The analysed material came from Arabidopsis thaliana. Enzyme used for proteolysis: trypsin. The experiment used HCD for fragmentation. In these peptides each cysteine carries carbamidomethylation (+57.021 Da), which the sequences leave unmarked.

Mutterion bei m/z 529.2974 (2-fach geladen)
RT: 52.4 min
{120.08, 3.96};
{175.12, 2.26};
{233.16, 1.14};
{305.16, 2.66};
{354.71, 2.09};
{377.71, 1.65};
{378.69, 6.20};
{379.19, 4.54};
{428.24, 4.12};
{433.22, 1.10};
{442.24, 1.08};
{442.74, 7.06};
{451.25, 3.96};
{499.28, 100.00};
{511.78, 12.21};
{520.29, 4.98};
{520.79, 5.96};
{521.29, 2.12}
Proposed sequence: RN[Deamidated]RASPVTR - 0.65
Measured neutral mass: 1056.580 Da
Fragment assignments: [(499.28, "b4"), (442.74, "y8-NH3 2+"), (520.79, "precursor-NH3 2+"), (520.29, "precursor-H2O 2+"), (428.24, "b3"), (451.25, "y8 2+"), (175.12, "y1"), (442.24, "b8 2+")]